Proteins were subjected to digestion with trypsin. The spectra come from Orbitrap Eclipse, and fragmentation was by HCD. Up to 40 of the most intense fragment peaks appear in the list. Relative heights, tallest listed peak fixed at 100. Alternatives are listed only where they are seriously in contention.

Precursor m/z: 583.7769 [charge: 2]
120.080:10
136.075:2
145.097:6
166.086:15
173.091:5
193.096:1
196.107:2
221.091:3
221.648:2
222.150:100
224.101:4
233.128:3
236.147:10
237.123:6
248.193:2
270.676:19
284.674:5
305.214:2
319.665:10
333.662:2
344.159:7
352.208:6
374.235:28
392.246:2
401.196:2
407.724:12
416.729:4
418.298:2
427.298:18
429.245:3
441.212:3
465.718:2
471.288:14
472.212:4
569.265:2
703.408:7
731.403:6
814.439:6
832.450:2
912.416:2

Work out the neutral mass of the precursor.
By the relation M = (m/z − 1.00728) × 2, M is 1165.539 Da.

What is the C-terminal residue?
F, that is, phenylalanine.

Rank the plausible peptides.
[+304.2071]-S[+79.9663]PPYTAF [99%]

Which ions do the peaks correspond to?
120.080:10 F immonium
136.075:2 Y immonium
145.097:6 ?
166.086:15 y(1)
173.091:5 ?
193.096:1 ?
196.107:2 ?
221.091:3 ?
221.648:2 ?
222.150:100 ?
224.101:4 ?
233.128:3 ?
236.147:10 ?
237.123:6 y(2)
248.193:2 ?
270.676:19 ?
284.674:5 ?
305.214:2 intact tag
319.665:10 ?
333.662:2 ?
344.159:7 ?
352.208:6 ?
374.235:28 ?
392.246:2 ?
401.196:2 ?
407.724:12 ?
416.729:4 ?
418.298:2 ?
427.298:18 ?
429.245:3 ?
441.212:3 ?
465.718:2 ?
471.288:14 b(2)-H3PO4
472.212:4 b(1)
569.265:2 b(2)
703.408:7 ?
731.403:6 b(4)-H3PO4
814.439:6 ?
832.450:2 b(5)-H3PO4
912.416:2 b(5)-H2O

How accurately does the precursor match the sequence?
The theoretical m/z is 583.7763, which gives an error of +1.0 ppm.

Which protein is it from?
Eukaryotic translation initiation factor 4B (EIF4B, P23588), residues 93 to 99.

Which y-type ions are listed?
y1 and y2.

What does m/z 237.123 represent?
m/z 237.123: y(2), the last 2 residues (AF), charge 1+.